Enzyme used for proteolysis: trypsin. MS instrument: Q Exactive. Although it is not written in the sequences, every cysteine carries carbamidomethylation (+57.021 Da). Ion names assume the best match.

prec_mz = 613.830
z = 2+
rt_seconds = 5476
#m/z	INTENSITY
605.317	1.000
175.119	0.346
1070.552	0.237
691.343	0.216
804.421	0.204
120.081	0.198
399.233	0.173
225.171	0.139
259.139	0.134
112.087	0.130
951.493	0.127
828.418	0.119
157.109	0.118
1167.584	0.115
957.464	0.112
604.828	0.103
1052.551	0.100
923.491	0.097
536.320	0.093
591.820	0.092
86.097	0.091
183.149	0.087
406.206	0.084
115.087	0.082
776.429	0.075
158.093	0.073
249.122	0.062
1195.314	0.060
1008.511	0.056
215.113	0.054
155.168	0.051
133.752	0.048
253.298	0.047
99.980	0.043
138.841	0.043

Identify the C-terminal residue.
Arginine (R)

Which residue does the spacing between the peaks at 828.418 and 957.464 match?
Spacing 129.046 -> glutamate (E), residue mass 129.043.

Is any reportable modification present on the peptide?
No, there is none to report.

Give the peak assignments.
* 86.097 = imm. L/I
* 112.087 = imm. R-NH3
* 120.081 = imm. F
* 157.109 = y1-H2O
* 158.093 = y1-NH3
* 175.119 = y1
* 249.122 = internal FT
* 259.139 = y2-NH3
* 399.233 = b3
* 406.206 = y3-NH3
* 536.320 = y4
* 604.828 = prec-H2O²⁺
* 605.317 = prec-NH3²⁺
* 691.343 = b5
* 776.429 = a6
* 804.421 = b6
* 828.418 = y6
* 951.493 = b7
* 957.464 = y7
* 1052.551 = b8
* 1070.552 = y8

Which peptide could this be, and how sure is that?
1) RIEYELFTR - almost certain

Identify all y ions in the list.
y1, y4, y6, y7 and y8.

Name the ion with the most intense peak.
The m/z 605.317 peak is prec-NH3²⁺, meaning the whole peptide after loss of ammonia.